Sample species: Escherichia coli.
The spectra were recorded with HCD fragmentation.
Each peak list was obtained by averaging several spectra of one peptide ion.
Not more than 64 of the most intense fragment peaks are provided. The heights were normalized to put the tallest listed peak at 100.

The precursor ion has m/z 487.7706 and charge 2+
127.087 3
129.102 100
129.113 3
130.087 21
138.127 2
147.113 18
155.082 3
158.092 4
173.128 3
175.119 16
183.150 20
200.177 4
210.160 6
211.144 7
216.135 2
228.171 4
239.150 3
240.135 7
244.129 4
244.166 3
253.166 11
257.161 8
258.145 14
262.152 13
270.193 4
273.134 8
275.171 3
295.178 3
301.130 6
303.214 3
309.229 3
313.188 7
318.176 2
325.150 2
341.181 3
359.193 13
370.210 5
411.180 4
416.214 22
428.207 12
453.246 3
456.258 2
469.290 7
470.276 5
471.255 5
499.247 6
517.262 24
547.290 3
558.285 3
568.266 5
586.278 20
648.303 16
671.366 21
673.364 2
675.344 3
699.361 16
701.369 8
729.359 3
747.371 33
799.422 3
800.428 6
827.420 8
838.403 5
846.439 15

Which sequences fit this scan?
KVVMTGPS[+27.9949]K, high, 99%

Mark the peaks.
  129.10 y1-H2O
  130.09 y1-NH3
  147.11 y1
  200.18 a2
  210.16 b2-H2O
  211.14 b2-NH3
  228.17 b2
  244.13 y2-H2O
  309.23 b3-H2O
  341.18 y3-H2O
  359.19 y3
  416.21 y4
  499.25 y5-H2O
  517.26 y5
  648.30 y6
  729.36 y7-H2O
  747.37 y7
  846.44 y8

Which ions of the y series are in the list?
y1, y3, y4, y5, y6, y7 and y8.

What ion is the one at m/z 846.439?
What appears at m/z 846.439 is y8, namely the last 8 residues (VVMTGPSK), charge 1+.